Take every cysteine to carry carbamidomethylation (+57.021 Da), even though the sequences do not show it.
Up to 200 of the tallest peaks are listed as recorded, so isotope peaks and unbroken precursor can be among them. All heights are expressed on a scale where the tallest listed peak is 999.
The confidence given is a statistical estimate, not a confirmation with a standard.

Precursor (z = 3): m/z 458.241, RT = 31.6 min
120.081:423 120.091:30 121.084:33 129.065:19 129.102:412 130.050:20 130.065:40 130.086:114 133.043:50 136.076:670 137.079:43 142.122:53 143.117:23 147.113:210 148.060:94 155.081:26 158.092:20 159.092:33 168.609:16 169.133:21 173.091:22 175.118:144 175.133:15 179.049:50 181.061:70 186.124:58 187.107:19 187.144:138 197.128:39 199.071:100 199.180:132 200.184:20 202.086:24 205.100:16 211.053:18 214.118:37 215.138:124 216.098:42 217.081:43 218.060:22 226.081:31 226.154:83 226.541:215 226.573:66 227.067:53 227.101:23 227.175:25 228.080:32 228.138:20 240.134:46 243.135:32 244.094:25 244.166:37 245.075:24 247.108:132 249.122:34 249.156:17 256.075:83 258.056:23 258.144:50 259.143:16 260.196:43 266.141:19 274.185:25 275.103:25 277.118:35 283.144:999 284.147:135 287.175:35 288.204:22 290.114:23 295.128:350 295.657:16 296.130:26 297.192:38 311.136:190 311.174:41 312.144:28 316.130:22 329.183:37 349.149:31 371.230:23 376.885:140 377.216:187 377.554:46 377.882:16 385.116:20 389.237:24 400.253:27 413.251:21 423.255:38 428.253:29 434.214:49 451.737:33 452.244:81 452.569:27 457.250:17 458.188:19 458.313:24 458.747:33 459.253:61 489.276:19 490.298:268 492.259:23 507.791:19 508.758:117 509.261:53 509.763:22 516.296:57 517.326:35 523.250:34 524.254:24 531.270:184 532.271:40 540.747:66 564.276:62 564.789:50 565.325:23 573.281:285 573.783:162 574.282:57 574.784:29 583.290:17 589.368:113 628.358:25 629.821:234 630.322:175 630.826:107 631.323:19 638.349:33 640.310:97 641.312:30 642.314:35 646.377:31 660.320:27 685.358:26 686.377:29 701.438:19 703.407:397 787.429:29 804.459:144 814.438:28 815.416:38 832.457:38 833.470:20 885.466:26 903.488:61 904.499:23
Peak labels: y1-H2O 129.10, y1 147.11, y9+++ M+1 377.22, y9+++ 376.89, y1-NH3 130.09, y7++ 452.24, y7 903.49, y8++ 516.30, b2-H2O 227.07, y2-H2O 258.14, a2 217.08, y2-NH3++ 130.07, y6-NH3 815.42, y6 832.46, y4 517.33, b5-H2O 523.25, imm(W) 159.09, y5 646.38, y6-H2O 814.44, p-NH3+++ 452.57, y7-H2O 885.47, y5-H2O 628.36, b5-H2O M+1 524.25, b2 245.08, y3 389.24, y7 M+1 904.50, b4-NH3++ 227.10, y3-H2O 371.23, y8-NH3++ 507.79
Peptide call: EDPKAWEKLEK, 90%
Calculated mass: 1371.7034 Da
Share of listed intensity explained: 17%
Bond coverage: 8 of 10
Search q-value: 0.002
Protein's organism: Fervidobacterium changbaicum
Neutral mass: 1371.701 Da
Order taken from the database: E1-D2, L9-E10

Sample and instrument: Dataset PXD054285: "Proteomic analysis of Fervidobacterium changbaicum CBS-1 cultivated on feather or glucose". Taxon: Fervidobacterium changbaicum. Sample details: strain: CBS-1; genome: CP026721. Protease used: trypsin. MS used: Orbitrap Exploris 480.